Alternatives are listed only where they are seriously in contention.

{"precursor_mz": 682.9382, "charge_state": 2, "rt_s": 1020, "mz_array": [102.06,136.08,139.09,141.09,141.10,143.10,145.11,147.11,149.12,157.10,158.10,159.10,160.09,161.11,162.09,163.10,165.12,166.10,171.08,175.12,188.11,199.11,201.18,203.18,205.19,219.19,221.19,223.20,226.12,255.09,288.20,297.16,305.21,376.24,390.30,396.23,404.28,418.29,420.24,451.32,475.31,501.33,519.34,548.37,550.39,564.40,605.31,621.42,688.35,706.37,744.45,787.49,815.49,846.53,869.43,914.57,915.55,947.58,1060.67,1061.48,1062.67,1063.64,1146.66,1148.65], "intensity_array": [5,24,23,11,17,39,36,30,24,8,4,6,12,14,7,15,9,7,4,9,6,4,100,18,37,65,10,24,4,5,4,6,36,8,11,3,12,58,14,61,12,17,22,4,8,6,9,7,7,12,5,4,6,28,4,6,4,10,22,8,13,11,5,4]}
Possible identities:
1) (+304.21)-LTPQAVK(+304.21) [0.99]
Elemental formula: C48[13C]14H109N15[15N]2O16 | Precursor error: -2.2 ppm | Cleavages seen: 5 of 6 | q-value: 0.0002 | Precursor neutral mass: 1363.862 Da | Residues the ladder does not order: P3-Q4
Identified fragments:
y1 451.32
y2 550.39
y3 621.42
y5 846.53
y6 947.58
b1 418.29
b2 519.34
b4 744.45
b5 815.49
b6 914.57
b2-H2O 501.33
a1 390.30
a5 787.49
internal-PQA 297.16
whole tag 305.21

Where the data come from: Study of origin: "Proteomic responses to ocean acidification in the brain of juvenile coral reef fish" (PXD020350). The sample was sourced from Acanthochromis polyacanthus. The sample: material: whole brain; time: juvenile, 5 weeks old; extract: protein, tryptic peptides, SCX fractionated; mixed channels: control and elevated CO2 (short-term, long-term, inter-generational) for sensitive and tolerant parental phenotypes. Proteolysis: trypsin. MS instrument: Q Exactive HF.